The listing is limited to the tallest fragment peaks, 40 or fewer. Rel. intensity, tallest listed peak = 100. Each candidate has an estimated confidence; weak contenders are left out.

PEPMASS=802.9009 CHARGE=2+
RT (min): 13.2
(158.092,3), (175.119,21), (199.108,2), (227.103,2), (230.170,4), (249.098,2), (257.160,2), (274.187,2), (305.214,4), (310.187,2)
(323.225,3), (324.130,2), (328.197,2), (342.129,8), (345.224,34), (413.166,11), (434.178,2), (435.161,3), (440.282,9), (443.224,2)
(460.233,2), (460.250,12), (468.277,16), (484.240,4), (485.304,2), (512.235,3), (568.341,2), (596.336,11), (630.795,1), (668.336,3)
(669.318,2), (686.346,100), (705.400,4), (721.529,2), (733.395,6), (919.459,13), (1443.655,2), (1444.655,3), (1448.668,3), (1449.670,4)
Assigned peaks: 175.119 (y1), 274.187 (y2), 345.224 (y3), 460.250 (y4), 686.346 (y6), 468.277 (b1), 596.336 (b2), 733.395 (b3), 919.459 (b5), 460.233 (b5^2), 630.795 (b8^2), 158.092 (y1-17), 257.160 (y2-17), 328.197 (y3-17), 443.224 (y4-17), 668.336 (y6-18), 669.318 (y6-17), 440.282 (a1), 568.341 (a2), 705.400 (a3), 199.108 (internal PE-28), 227.103 (internal PE), 324.130 (internal HAD), 342.129 (internal DPE), 413.166 (internal ADPE), 512.235 (internal PEDAV), 305.214 (cleaved tag)
Peptide matches:
1) (+304.21)-YQHADPEDAVR	99%
Modifications: a TMTpro tag on the N-terminus | Molecular formula: C63[13C]7H106N18[15N]2O23 | Monoisotopic mass: 1603.7915 Da | Error: -2.7 ppm | Share of listed intensity explained: 90% | Protein match: N-acyl-phosphatidylethanolamine-hydrolyzing phospholipase D (Napepld, Q769K2) | Species: Rattus norvegicus | Observed mass: 1603.787 Da

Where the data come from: Species of origin: Rattus norvegicus. Sample conditions: material: whole brain. enzyme=trypsin. The peptide ions were fragmented by HCD; the mass spectrometer was Orbitrap Fusion.